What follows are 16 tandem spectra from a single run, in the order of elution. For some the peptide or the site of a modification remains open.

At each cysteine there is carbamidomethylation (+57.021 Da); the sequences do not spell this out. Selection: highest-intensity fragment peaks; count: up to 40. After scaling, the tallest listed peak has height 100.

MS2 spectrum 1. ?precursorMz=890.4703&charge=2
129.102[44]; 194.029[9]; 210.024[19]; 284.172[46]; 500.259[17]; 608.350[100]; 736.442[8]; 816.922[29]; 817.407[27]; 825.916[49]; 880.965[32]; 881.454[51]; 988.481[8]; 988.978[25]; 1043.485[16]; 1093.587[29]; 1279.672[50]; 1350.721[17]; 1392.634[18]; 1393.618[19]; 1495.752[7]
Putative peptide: KNWAWEEVKPQVHK as its M+1 isotope
Chance of being right: 0.99
Could also be: none
Cleavages seen: 8 of 13 | Protein: Adenosylhomocysteinase (ahcY, A5WA09) | Residues: 335-348 | Residues whose order the peaks leave open: N2-W3, E6-V8, P10-V12
Peak identities:
129.102[44] <y1-H2O>; 194.029[9] <?>; 210.024[19] <?>; 284.172[46] <y2>; 500.259[17] <b4>; 608.350[100] <y5>; 736.442[8] <y6>; 816.922[29] <b13 2+>; 817.407[27] <y13-NH3 2+>; 825.916[49] <y13 2+>; 880.965[32] <precursor-H2O 2+>; 881.454[51] <precursor-NH3 2+>; 988.481[8] <?>; 988.978[25] <?>; 1043.485[16] <b8>; 1093.587[29] <y9>; 1279.672[50] <y10>; 1350.721[17] <y11>; 1392.634[18] <?>; 1393.618[19] <?>; 1495.752[7] <b12>

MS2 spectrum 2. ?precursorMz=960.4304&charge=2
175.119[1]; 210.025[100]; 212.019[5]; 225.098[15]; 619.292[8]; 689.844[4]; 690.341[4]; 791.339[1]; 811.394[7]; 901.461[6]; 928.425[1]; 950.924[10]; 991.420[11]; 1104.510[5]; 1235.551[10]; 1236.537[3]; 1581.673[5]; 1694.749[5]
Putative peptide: HSLSCVMIAEGDGQMQR as its M+1 isotope
Chance of being right: 0.99
Could also be: none
Cleavages seen: 8 of 16 | Protein: Regulatory protease (pmbA, Q88PA8) | Residues: 189-205 | Residues whose order the peaks leave open: H1-S2, S4-V6, A9-E10, G11-D12, G13-Q16
Peak identities:
175.119[1] <y1>; 210.025[100] <?>; 212.019[5] <?>; 225.098[15] <b2>; 619.292[8] <y5>; 689.844[4] <?>; 690.341[4] <?>; 791.339[1] <y7>; 811.394[7] <?>; 901.461[6] <?>; 928.425[1] <b8>; 950.924[10] <precursor-H2O 2+>; 991.420[11] <y9>; 1104.510[5] <y10>; 1235.551[10] <y11>; 1236.537[3] <?>; 1581.673[5] <y14>; 1694.749[5] <y15>

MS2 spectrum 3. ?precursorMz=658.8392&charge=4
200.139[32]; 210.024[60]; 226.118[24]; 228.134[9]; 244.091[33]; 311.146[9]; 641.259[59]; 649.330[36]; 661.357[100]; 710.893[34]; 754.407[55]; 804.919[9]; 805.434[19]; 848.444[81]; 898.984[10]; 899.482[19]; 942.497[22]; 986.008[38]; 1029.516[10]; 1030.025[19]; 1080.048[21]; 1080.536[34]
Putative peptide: GSVNLTSSSTSTSVGIYDKDDKLVR as its M+3 isotope
Chance of being right: 0.90
Could also be: none
Cleavages seen: 10 of 24 | Protein: Basal-body rod modification protein FlgD (flgD, Q88ER4) | Residues: 123-147 | Residues whose order the peaks leave open: G1-L5, G15-R25
Peak identities:
200.139[32] <internal NL-CO>; 210.024[60] <?>; 226.118[24] <b3-H2O>; 228.134[9] <internal NL>; 244.091[33] <?>; 311.146[9] <?>; 641.259[59] <?>; 649.330[36] <?>; 661.357[100] <y11 2+>; 710.893[34] <y12 2+>; 754.407[55] <y13 2+>; 804.919[9] <y14 2+>; 805.434[19] <?>; 848.444[81] <y15 2+>; 898.984[10] <y16 2+>; 899.482[19] <y16 2+ isotope>; 942.497[22] <y17 2+>; 986.008[38] <y18 2+>; 1029.516[10] <y19 2+>; 1030.025[19] <y19 2+ isotope>; 1080.048[21] <y20 2+>; 1080.536[34] <?>

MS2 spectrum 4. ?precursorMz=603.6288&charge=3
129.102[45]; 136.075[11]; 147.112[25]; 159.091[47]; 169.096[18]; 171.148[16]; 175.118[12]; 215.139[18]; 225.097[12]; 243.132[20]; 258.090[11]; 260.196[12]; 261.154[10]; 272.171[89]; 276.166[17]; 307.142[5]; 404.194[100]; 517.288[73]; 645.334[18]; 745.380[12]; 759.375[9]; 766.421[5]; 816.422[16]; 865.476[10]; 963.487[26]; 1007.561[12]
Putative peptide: SHKQYAFWNGALPCK as its M+2 isotope
Chance of being right: 0.95
Could also be: none
Cleavages seen: 6 of 14 | Protein: Ribosomal RNA large subunit methyltransferase K/L (rlmL, Q88L39) | Residues: 366-380 | Residues whose order the peaks leave open: S1-H2, K3-W8, G10-L12
Peak identities:
129.102[45] <y1-H2O>; 136.075[11] <imm Y>; 147.112[25] <y1>; 159.091[47] <imm W>; 169.096[18] <?>; 171.148[16] <?>; 175.118[12] <?>; 215.139[18] <?>; 225.097[12] <b2>; 243.132[20] <?>; 258.090[11] <internal PC>; 260.196[12] <?>; 261.154[10] <?>; 272.171[89] <?>; 276.166[17] <?>; 307.142[5] <y2>; 404.194[100] <y3>; 517.288[73] <?>; 645.334[18] <y6>; 745.380[12] <?>; 759.375[9] <y7>; 766.421[5] <?>; 816.422[16] <?>; 865.476[10] <?>; 963.487[26] <?>; 1007.561[12] <?>

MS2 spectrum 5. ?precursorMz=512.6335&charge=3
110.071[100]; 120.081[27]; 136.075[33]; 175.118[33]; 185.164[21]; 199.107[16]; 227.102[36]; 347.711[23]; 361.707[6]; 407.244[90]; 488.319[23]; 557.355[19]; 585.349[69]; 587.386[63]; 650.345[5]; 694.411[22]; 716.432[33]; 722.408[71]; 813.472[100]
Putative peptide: ARPFIHPEVSLLR as its M+1 isotope
Chance of being right: 0.99
Could also be: none
Cleavages seen: 6 of 12 | Protein: Tetratricopeptide repeat protein (PP_1363, Q88N53) | Residues: 67-79 | Residues whose order the peaks leave open: A1-I5, S10-L12
Peak identities:
110.071[100] <imm H>; 120.081[27] <imm F>; 136.075[33] <?>; 175.118[33] <y1>; 185.164[21] <?>; 199.107[16] <internal PE-CO>; 227.102[36] <internal PE>; 347.711[23] <?>; 361.707[6] <b6 2+>; 407.244[90] <y7 2+>; 488.319[23] <y4>; 557.355[19] <a5>; 585.349[69] <b5>; 587.386[63] <y5>; 650.345[5] <?>; 694.411[22] <a6>; 716.432[33] <y6>; 722.408[71] <b6>; 813.472[100] <y7>

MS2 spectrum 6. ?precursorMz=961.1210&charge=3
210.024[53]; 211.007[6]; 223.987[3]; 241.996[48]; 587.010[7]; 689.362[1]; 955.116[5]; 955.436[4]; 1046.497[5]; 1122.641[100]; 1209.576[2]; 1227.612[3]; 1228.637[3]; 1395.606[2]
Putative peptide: VSISGHTDAKPYAGTGEYGNWELSANR as its M+1 isotope
Chance of being right: 0.60
Could also be: none
Peak identities:
210.024[53] <?>; 211.007[6] <?>; 223.987[3] <?>; 241.996[48] <?>; 587.010[7] <?>; 689.362[1] <y6>; 955.116[5] <precursor-NH3 3+>; 955.436[4] <?>; 1046.497[5] <y9>; 1122.641[100] <?>; 1209.576[2] <y10>; 1227.612[3] <?>; 1228.637[3] <?>; 1395.606[2] <y12>

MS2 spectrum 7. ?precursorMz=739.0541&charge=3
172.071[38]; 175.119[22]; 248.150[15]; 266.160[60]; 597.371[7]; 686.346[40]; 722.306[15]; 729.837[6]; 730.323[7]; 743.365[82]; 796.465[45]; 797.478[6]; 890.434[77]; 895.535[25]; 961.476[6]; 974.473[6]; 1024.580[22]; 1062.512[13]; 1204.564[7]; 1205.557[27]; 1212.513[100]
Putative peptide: LREVVAQVEQTAFGPAQNEK as its M+1 isotope
Chance of being right: 0.90
Could also be: none
Cleavages seen: 9 of 19 | Protein: NAD-specific glutamate dehydrogenase (gdhB, Q88L55) | Residues: 199-218 | Residues whose order the peaks leave open: L1-V5, A6-Q7, P15-K20
Peak identities:
172.071[38] <?>; 175.119[22] <?>; 248.150[15] <?>; 266.160[60] <?>; 597.371[7] <b5>; 686.346[40] <y6>; 722.306[15] <?>; 729.837[6] <?>; 730.323[7] <?>; 743.365[82] <y7>; 796.465[45] <b7>; 797.478[6] <?>; 890.434[77] <y8>; 895.535[25] <b8>; 961.476[6] <y9>; 974.473[6] <?>; 1024.580[22] <b9>; 1062.512[13] <y10>; 1204.564[7] <?>; 1205.557[27] <?>; 1212.513[100] <?>

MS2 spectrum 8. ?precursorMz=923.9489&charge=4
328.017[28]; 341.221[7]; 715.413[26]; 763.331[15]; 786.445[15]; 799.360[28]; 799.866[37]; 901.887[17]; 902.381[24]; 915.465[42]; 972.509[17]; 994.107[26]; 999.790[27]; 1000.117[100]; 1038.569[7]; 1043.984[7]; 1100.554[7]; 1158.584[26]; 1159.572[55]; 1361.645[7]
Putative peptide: ARHPVFATTFQDAQAGSSQSLFEDQGEAGQGVQVK as its M+1 isotope
Chance of being right: 0.25
Could also be: ARHPVFATTFQN(deam)AQAGSSQSLFEDQGEAGQGVQVK as its M+1 isotope, 0.10; ARHPVFATTFQNAQAGSSQSLFEDQ(deam)GEAGQGVQVK as its M+1 isotope, 0.05; ARHPVFATTFQNAQAGSSQSLFEDQGEAGQGVQVK as its M+2 isotope, 0.05
Peak identities under the best match:
328.017[28] <?>; 341.221[7] <?>; 715.413[26] <y7>; 763.331[15] <?>; 786.445[15] <y8>; 799.360[28] <?>; 799.866[37] <?>; 901.887[17] <?>; 902.381[24] <?>; 915.465[42] <?>; 972.509[17] <y10>; 994.107[26] <?>; 999.790[27] <?>; 1000.117[100] <?>; 1038.569[7] <?>; 1043.984[7] <?>; 1100.554[7] <y11>; 1158.584[26] <?>; 1159.572[55] <?>; 1361.645[7] <?>

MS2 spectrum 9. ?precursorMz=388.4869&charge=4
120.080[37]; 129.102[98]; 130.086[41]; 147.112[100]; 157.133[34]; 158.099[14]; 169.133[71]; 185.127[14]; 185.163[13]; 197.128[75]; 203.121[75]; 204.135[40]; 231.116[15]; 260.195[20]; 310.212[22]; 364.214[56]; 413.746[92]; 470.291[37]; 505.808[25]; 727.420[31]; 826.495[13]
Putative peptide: MVPVIALVGRPNVGK as its M+1 isotope
Chance of being right: 0.99
Could also be: none
Cleavages seen: 7 of 14 | Protein: GTPase Der (der, Q88PJ3) | Residues: 1-15 | Residues whose order the peaks leave open: M1-V2, P3-I5, G9-V13
Peak identities:
120.080[37] <?>; 129.102[98] <y1-H2O>; 130.086[41] <y1-NH3>; 147.112[100] <y1>; 157.133[34] <internal IA-CO>; 158.099[14] <?>; 169.133[71] <internal VP-CO>; 185.127[14] <internal IA>; 185.163[13] <?>; 197.128[75] <internal VP>; 203.121[75] <a2>; 204.135[40] <y2>; 231.116[15] <b2>; 260.195[20] <?>; 310.212[22] <internal PVI>; 364.214[56] <y7 2+>; 413.746[92] <y8 2+>; 470.291[37] <y9 2+>; 505.808[25] <y10 2+>; 727.420[31] <y7>; 826.495[13] <y8>

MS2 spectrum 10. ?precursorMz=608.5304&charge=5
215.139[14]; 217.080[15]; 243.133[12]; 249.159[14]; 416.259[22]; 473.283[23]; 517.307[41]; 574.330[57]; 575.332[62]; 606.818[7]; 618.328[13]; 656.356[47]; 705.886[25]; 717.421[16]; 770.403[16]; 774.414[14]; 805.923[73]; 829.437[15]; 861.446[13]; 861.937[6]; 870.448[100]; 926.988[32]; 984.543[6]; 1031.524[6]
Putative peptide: VTLKVEGQSELIEAEVVKDHDSLTGLAR as its M+2 isotope
Chance of being right: 0.90
Could also be: none
Cleavages seen: 10 of 27 | Protein: Sulfate/thiosulfate import ATP-binding protein CysA (cysA, Q88CL2) | Residues: 285-312 | Residues whose order the peaks leave open: V1-L11, K18-D21, S22-L23, G25-R28
Peak identities:
215.139[14] <internal TL>; 217.080[15] <internal SE>; 243.133[12] <internal EL>; 249.159[14] <?>; 416.259[22] <y4>; 473.283[23] <?>; 517.307[41] <y5>; 574.330[57] <?>; 575.332[62] <?>; 606.818[7] <y11 2+>; 618.328[13] <y17 3+>; 656.356[47] <y12 2+>; 705.886[25] <y13 2+>; 717.421[16] <y7>; 770.403[16] <y14 2+>; 774.414[14] <?>; 805.923[73] <y15 2+>; 829.437[15] <?>; 861.446[13] <y16-H2O 2+>; 861.937[6] <y16-NH3 2+>; 870.448[100] <y16 2+>; 926.988[32] <y17 2+>; 984.543[6] <?>; 1031.524[6] <?>

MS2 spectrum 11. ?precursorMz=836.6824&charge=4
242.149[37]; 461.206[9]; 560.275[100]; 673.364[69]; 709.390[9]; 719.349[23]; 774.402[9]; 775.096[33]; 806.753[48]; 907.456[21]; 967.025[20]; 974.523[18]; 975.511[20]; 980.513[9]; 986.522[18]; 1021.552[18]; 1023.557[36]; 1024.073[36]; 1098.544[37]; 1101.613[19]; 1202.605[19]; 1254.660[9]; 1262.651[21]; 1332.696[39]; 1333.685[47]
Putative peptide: AKGIGVLITDHNVRETLDICETAYIVNDGR as its M+1 isotope
Chance of being right: 0.60
Could also be: none
Peak identities:
242.149[37] <?>; 461.206[9] <y4>; 560.275[100] <y5>; 673.364[69] <y6>; 709.390[9] <?>; 719.349[23] <?>; 774.402[9] <?>; 775.096[33] <?>; 806.753[48] <?>; 907.456[21] <y8>; 967.025[20] <b18 2+>; 974.523[18] <?>; 975.511[20] <?>; 980.513[9] <?>; 986.522[18] <?>; 1021.552[18] <?>; 1023.557[36] <b19 2+>; 1024.073[36] <?>; 1098.544[37] <?>; 1101.613[19] <?>; 1202.605[19] <?>; 1254.660[9] <?>; 1262.651[21] <?>; 1332.696[39] <?>; 1333.685[47] <?>

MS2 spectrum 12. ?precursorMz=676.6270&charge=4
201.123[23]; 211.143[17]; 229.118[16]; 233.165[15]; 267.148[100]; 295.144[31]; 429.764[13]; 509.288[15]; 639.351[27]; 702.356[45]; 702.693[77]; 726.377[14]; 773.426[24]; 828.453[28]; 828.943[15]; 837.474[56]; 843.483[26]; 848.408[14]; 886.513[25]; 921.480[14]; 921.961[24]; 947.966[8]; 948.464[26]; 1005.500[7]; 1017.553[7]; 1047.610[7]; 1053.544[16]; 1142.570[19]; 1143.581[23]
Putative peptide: KRPDLYLMPLKDGQPLAELYTLK as its M+1 isotope
Chance of being right: 0.60
Could also be: none
Peak identities:
201.123[23] <?>; 211.143[17] <?>; 229.118[16] <?>; 233.165[15] <?>; 267.148[100] <?>; 295.144[31] <?>; 429.764[13] <?>; 509.288[15] <b8 2+>; 639.351[27] <internal PLKDGQ>; 702.356[45] <?>; 702.693[77] <?>; 726.377[14] <?>; 773.426[24] <b6>; 828.453[28] <b14 2+>; 828.943[15] <?>; 837.474[56] <y7>; 843.483[26] <y15 2+>; 848.408[14] <?>; 886.513[25] <b7>; 921.480[14] <?>; 921.961[24] <?>; 947.966[8] <?>; 948.464[26] <?>; 1005.500[7] <?>; 1017.553[7] <b8>; 1047.610[7] <y9>; 1053.544[16] <?>; 1142.570[19] <?>; 1143.581[23] <?>

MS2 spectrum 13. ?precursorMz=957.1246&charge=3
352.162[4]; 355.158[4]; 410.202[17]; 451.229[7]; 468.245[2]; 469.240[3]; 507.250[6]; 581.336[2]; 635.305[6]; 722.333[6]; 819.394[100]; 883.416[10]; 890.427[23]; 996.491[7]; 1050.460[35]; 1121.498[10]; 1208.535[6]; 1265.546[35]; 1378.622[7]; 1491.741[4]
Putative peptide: no confident match

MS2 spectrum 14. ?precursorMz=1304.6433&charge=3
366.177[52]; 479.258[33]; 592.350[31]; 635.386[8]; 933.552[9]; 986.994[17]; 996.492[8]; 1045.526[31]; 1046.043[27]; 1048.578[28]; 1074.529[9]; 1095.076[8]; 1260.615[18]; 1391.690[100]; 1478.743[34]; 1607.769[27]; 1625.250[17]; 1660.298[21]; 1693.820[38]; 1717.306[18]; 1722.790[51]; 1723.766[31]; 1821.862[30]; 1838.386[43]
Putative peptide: VHELIANLSADRQDMPSIVVDESPMDDQGIIALYR as its M+1 isotope
Chance of being right: 0.80
Could also be: VHELIAN(deam)LSADRQDMPSIVVDESPMDDQGIIALYR, 0.05
Protein: Mannosyltransferase (PP_1780, Q88LZ6) | Residues: 651-685
Peak identities under the best match:
366.177[52] <b3>; 479.258[33] <b4>; 592.350[31] <b5>; 635.386[8] <y5>; 933.552[9] <y8>; 986.994[17] <b18-H2O 2+>; 996.492[8] <?>; 1045.526[31] <b19 2+>; 1046.043[27] <?>; 1048.578[28] <b10>; 1074.529[9] <?>; 1095.076[8] <b20 2+>; 1260.615[18] <b23 2+>; 1391.690[100] <y12>; 1478.743[34] <y13>; 1607.769[27] <y14>; 1625.250[17] <?>; 1660.298[21] <y30 2+>; 1693.820[38] <b15>; 1717.306[18] <?>; 1722.790[51] <y15>; 1723.766[31] <?>; 1821.862[30] <y16>; 1838.386[43] <?>

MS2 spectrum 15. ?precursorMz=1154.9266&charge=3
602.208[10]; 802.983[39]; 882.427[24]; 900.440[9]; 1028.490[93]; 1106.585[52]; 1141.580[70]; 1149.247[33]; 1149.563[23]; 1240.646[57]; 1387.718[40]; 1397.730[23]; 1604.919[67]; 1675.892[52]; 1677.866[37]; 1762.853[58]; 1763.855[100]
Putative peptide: DLLNSGAVKVDGAVVDKDFMFVLGATHVCQAGK as its M+1 isotope
Chance of being right: 0.55
Could also be: none
Peak identities:
602.208[10] <?>; 802.983[39] <?>; 882.427[24] <y8-H2O>; 900.440[9] <y8>; 1028.490[93] <y10>; 1106.585[52] <?>; 1141.580[70] <y11>; 1149.247[33] <?>; 1149.563[23] <?>; 1240.646[57] <b13>; 1387.718[40] <y13>; 1397.730[23] <?>; 1604.919[67] <?>; 1675.892[52] <?>; 1677.866[37] <?>; 1762.853[58] <y16-H2O>; 1763.855[100] <y16-NH3>

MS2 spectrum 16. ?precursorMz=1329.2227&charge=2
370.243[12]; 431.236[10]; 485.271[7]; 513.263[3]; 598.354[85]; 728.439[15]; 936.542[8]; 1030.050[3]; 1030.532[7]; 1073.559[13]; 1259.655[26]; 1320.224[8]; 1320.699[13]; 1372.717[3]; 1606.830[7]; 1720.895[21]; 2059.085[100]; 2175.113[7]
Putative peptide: IKQLDPQINSFISVTEDLALGQAR as its M+1 isotope
Chance of being right: 0.90
Could also be: none
Cleavages seen: 9 of 23 | Protein: Glutamyl-tRNA(Gln) amidotransferase subunit A (gatA, Q88PB9) | Residues: 31-54 | Residues whose order the peaks leave open: I1-Q3, L4-D5, P6-I8, S10-F11, S13-V14, T15-D17, L18-L20, G21-R24
Peak identities:
370.243[12] <b3>; 431.236[10] <y4>; 485.271[7] <internal KQLD>; 513.263[3] <?>; 598.354[85] <b5>; 728.439[15] <y7>; 936.542[8] <b8>; 1030.050[3] <y19 2+>; 1030.532[7] <?>; 1073.559[13] <y10>; 1259.655[26] <y12>; 1320.224[8] <precursor-NH3 2+>; 1320.699[13] <?>; 1372.717[3] <y13>; 1606.830[7] <y15>; 1720.895[21] <y16>; 2059.085[100] <y19>; 2175.113[7] <?>

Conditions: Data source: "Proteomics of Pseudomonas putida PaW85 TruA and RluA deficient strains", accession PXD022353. Species of origin: Pseudomonas putida KT2440. The digest was prepared with trypsin. Data acquired on LTQ Orbitrap XL.